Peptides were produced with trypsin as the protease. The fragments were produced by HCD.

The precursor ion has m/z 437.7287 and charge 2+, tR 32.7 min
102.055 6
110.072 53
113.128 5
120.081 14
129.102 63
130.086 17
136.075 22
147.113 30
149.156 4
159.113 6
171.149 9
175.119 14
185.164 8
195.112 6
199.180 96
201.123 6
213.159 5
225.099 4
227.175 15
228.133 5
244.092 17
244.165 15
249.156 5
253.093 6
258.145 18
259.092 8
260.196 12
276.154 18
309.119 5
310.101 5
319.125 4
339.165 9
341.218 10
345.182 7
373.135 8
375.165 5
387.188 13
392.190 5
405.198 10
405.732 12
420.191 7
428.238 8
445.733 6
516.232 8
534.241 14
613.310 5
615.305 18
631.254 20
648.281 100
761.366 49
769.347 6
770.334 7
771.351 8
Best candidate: LLNEEEK
Certainty: secure, 99%
Molecular formula: C37H63N9O15
Monoisotopic mass: 873.4444 Da
Error: -1.7 ppm
Backbone bonds with an ion: 6 of 6
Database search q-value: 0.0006
Neutral mass: 873.443 Da
Peak assignments: 102.055 imm E; 129.102 y(1)-H2O; 130.086 y(1)-NH3; 147.113 y(1); 199.180 a(2); 227.175 b(2); 228.133 int. LN; 244.092 int. NE; 258.145 y(2)-H2O; 259.092 int. EE; 276.154 y(2); 341.218 b(3); 373.135 int. NEE; 387.188 y(3)-H2O; 405.198 y(3); 516.232 y(4)-H2O; 534.241 y(4); 631.254 y(5)-NH3; 648.281 y(5); 761.366 y(6)